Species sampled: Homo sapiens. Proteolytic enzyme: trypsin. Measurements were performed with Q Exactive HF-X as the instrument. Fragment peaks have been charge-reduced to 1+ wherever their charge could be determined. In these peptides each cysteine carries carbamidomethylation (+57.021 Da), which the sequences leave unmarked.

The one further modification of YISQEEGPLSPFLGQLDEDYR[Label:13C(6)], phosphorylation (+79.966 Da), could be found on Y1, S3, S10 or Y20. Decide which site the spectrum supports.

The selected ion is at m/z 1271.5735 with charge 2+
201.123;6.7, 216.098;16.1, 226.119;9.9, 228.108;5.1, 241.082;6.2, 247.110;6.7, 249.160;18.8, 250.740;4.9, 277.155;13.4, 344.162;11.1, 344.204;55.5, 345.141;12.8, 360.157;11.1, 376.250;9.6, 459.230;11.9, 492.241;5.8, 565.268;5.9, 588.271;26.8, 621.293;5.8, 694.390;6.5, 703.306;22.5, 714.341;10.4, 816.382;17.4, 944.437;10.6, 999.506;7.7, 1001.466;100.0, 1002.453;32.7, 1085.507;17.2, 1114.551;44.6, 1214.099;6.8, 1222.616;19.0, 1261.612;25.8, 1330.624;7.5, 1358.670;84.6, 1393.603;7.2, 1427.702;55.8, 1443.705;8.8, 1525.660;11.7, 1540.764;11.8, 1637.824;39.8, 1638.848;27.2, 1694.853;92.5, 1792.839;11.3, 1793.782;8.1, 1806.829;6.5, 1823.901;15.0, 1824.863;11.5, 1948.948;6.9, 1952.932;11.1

S10 bears the modification, and the peptide is YISQEEGPLS[Phospho]PFLGQLDEDYR[Label:13C(6)]. The ion evidence from b5 at 621.293, y12 at 1525.660 and y15 at 1792.839 matches a modified S10 and not a modification on S3. S10, not Y1, is consistent with b2 at 277.155, y12 at 1525.660 and y15 at 1792.839. On the basis of y2 at 344.204, y8 at 1001.466 and y11 at 1358.670, the site that fits is S10, not Y20.

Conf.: almost certain, 99%
Peak identities:
m/z 201.12: int(IS)
m/z 216.10: int(SQ)
m/z 249.16: a2
m/z 277.16: b2
m/z 344.20: y2
m/z 345.14: int(SQE)
m/z 459.23: y3
m/z 492.24: b4
m/z 588.27: y4
m/z 621.29: b5
m/z 703.31: y5
m/z 714.34: y12-H3PO4++
m/z 816.38: y6
m/z 944.44: y7
m/z 1001.47: y8
m/z 1114.55: y9
m/z 1261.61: y10
m/z 1330.62: b12-H3PO4
m/z 1358.67: y11
m/z 1427.70: y12-H3PO4
m/z 1443.71: b13-H3PO4
m/z 1525.66: y12
m/z 1540.76: y13-H3PO4
m/z 1637.82: y14-H3PO4
m/z 1694.85: y15-H3PO4
m/z 1792.84: y15
m/z 1823.90: y16-H3PO4
m/z 1952.93: y17-H3PO4